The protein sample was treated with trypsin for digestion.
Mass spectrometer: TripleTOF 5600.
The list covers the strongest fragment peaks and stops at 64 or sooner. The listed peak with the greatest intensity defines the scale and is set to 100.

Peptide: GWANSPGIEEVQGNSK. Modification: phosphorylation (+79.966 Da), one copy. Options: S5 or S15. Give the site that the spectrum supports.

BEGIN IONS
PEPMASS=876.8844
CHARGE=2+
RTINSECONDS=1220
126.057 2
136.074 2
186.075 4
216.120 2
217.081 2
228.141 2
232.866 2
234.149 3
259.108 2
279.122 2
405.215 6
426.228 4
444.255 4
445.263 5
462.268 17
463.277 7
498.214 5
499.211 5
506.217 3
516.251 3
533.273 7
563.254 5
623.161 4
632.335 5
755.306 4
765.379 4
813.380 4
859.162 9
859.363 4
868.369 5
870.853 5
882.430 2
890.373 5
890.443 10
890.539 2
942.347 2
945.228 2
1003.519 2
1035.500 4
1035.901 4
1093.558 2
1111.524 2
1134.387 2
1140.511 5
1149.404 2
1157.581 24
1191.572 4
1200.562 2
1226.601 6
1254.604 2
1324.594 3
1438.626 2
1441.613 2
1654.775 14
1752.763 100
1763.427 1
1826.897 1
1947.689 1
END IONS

The position is S5, as in GWANS[Phospho]PGIEEVQGNSK. On the basis of y5 at 533.273, y8 at 890.443 and y11 at 1157.581, the site that fits is S5, not S15.

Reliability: near certain, 99%
Fragment ions: 234.15 = y2, 259.11 = internal GNS, 405.22 = y4, 498.21 = b5-H3PO4, 516.25 = y5-NH3, 533.27 = y5, 632.34 = y6, 765.38 = b8-H3PO4, 868.37 = prec-NH3++, 890.44 = y8, 1003.52 = y9, 1157.58 = y11, 1226.60 = y12-H3PO4, 1324.59 = y12, 1438.63 = y13